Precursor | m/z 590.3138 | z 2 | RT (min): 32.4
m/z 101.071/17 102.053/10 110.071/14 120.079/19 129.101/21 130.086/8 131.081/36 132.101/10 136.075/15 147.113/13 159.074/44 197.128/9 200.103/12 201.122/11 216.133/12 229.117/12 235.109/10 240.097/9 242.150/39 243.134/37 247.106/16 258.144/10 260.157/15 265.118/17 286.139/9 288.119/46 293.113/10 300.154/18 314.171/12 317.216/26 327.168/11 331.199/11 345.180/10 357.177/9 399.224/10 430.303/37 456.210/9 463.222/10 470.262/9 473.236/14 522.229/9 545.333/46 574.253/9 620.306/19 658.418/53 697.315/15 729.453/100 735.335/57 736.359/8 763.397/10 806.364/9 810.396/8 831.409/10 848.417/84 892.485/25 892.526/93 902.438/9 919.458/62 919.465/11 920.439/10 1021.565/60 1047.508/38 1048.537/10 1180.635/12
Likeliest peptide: SAEYALDIGIK
Probability correct: 99%
Mods: none | Chemical formula: C53H86N12O18 | Error: -4.5 ppm | Bond coverage: 9 of 10 | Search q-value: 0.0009 | Precursor neutral mass: 1178.613 Da | Order not shown by the fragments: S1-A2
Fragment ions:
| m/z | ion |
|---|---|
| 129.101 | y1-H2O |
| 130.086 | y1-NH3 |
| 131.081 | a2 |
| 136.075 | Imm-Y |
| 147.113 | y1 |
| 159.074 | b2 |
| 201.122 | internal LD-CO |
| 229.117 | internal LD |
| 235.109 | internal YA |
| 265.118 | internal EY-CO |
| 286.139 | internal DIG |
| 288.119 | b3 |
| 293.113 | internal EY |
| 317.216 | y3 |
| 399.224 | internal LDIG |
| 430.303 | y4 |
| 463.222 | internal YALD |
| 522.229 | b5 |
| 545.333 | y5 |
| 658.418 | y6 |
| 729.453 | y7 |
| 892.526 | y8 |
| 902.438 | b9-H2O |
| 920.439 | b9 |
| 1021.565 | y9 |

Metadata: Origin (species): Schistosoma haematobium. Experimental condition: strain: Egyptian strain. Digestion: trypsin. Mass spectrometer: TripleTOF 5600.